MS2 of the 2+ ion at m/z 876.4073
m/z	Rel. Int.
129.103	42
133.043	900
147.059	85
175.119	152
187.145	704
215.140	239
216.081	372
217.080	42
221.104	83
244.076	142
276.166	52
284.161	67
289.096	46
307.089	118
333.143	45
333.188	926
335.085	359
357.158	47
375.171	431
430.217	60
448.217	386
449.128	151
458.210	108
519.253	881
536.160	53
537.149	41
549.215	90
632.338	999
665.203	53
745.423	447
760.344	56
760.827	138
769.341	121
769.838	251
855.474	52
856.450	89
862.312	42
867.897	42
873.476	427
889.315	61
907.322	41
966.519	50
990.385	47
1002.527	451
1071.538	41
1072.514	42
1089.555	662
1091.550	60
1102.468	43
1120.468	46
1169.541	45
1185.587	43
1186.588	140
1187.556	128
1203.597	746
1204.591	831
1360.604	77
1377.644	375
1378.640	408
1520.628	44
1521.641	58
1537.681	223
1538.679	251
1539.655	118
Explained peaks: none made
Likeliest peptide: no peptide assigned

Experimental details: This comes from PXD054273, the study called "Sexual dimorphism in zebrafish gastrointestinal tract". Taxon: Danio rerio. Conditions of this sample: material: gastrointestinal tract. Digestion protease: trypsin. Instrument: Q Exactive HF (fragmentation by HCD).